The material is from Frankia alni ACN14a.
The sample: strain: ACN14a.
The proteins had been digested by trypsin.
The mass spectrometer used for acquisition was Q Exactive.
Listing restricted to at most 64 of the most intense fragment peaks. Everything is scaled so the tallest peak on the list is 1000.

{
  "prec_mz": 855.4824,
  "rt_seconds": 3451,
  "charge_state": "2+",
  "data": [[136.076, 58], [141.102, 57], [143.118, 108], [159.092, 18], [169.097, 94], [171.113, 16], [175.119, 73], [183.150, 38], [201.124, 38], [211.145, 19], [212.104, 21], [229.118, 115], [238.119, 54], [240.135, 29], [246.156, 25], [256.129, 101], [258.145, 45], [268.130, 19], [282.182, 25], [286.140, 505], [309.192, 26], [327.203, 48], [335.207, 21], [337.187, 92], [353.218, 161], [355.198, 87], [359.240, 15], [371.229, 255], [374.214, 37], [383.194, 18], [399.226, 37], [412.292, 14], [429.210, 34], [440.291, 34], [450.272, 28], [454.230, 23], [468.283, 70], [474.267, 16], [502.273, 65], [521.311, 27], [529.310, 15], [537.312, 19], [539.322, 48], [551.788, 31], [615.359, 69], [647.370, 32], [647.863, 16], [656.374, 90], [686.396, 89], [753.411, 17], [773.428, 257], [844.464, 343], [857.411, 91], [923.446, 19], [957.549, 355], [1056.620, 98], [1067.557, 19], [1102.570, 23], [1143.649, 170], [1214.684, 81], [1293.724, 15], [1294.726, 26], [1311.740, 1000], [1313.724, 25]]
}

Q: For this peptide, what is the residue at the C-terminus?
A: The residue is arginine (R).

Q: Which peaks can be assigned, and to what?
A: y1 +R 175.119, y2 +A 246.156, y3 +Q 374.214, y4 +Q 502.273, y5 +L 615.359, y6 +A 686.396, y7 +S 773.428, y8 +A 844.464, y9 +L 957.549, y10 +V 1056.620, y11 +S 1143.649, y12 +A 1214.684, y13 +P 1311.740, y13(2+) 656.374, b2 +LD 229.118, b3 +G 286.140, b4 +I 399.226, b8 753.411, y13-H2O 1293.724, y13-H2O(2+) 647.370, y13-NH3(2+) 647.863, b3-H2O 268.130, a2 201.124, a3 258.145, a4 371.229, internal PA-CO 141.102, internal GI-CO 143.118, internal PA 169.097, internal GI 171.113, internal IP-CO 183.150, internal IP 211.145, internal PAS-H2O 238.119, internal PAS 256.129, internal IPA 282.182, internal PASV 355.198, internal DGIP 383.194, internal PASVL 468.283, internal PASVLA 539.322

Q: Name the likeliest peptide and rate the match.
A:
#1 LDGIPASVLASALQQAR (99%)

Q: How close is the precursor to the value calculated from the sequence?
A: +1.8 ppm, based on a calculated m/z of 855.4809.

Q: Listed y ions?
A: y1, y2, y3, y4, y5, y6, y7, y8, y9, y10, y11, y12 and y13.

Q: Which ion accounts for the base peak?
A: The ion y13 gives the peak at m/z 1311.740; it corresponds to the last 13 residues (PASVLASALQQAR), charge 1+.